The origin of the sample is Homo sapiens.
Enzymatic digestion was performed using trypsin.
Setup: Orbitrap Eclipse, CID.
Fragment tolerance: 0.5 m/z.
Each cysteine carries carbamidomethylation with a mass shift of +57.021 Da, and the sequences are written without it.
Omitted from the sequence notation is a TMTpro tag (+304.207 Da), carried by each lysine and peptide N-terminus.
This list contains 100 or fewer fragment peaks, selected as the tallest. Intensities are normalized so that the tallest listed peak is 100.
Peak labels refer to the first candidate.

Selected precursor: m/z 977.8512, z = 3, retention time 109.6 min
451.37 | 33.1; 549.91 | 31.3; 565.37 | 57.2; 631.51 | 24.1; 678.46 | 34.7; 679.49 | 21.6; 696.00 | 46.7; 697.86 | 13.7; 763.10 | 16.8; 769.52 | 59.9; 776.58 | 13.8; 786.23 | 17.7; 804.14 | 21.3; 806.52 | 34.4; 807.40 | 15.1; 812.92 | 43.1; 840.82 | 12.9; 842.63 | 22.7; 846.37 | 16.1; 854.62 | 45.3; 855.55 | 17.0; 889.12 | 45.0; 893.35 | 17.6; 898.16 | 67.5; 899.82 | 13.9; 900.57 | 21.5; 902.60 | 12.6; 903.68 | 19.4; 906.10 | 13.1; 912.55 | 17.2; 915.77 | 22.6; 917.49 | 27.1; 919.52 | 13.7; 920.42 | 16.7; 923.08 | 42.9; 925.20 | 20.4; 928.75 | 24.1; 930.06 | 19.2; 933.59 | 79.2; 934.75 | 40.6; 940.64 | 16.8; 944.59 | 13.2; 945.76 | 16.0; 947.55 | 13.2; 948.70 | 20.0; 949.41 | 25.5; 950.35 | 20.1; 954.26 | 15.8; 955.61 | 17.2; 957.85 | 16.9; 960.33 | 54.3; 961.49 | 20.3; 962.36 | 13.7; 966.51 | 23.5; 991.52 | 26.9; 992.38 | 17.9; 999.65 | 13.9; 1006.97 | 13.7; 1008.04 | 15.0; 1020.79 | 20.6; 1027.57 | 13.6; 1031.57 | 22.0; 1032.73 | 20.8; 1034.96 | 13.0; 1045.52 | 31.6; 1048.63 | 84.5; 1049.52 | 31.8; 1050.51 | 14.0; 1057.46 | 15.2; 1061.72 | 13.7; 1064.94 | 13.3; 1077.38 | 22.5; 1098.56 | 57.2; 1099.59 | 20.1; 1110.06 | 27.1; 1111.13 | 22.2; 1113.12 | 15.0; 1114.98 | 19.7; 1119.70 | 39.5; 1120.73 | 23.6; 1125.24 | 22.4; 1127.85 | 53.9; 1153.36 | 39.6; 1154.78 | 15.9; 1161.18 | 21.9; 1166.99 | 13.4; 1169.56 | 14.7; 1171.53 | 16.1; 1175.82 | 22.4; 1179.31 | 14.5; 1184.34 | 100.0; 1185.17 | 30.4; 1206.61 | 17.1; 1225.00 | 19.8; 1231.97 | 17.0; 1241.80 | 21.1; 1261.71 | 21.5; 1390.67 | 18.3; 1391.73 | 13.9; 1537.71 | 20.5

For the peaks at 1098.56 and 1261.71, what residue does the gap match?
The residue mass of tyrosine (Y) is 163.06, which matches the gap of 163.15.

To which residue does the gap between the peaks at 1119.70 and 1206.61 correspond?
Subtraction gives 86.91, which matches the residue mass of serine (S) (87.03).

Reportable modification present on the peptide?
Modifications to report: none.

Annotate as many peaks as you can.
- y1 +K, 451.37
- y2 +N, 565.37
- y3 +L, 678.46
- y4 +Q, 806.52
- y6 +GQ, 991.52
- y7 +G, 1048.63
- y8 +A, 1119.70
- y9 +S, 1206.61
- y11++ +ST, 697.86
- y18++, 1154.78
- b7, 1098.56
- b8 +Y, 1261.71
- b9 +E, 1390.67
- b10 +F, 1537.71
- b10++, 769.52
- b11++ +S, 812.92
- b18++, 1127.85
- b19++ +L, 1184.34
- y7-NH3, 1031.57
- b12-H2O++, 854.62
- b13-H2O++, 898.16
- b14-H2O++, 933.59
- b6 or b16++, 999.65
- y4 isotope, 807.40
- y6 isotope, 992.38
- y7 isotope, 1049.52
- b7 isotope, 1099.59
- y8 isotope, 1120.73
- b9 isotope, 1391.73

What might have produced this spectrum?
1. TFADFLVYEFSTSAGGQQLNK - secure, 99%

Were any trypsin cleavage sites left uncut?
Count: 0.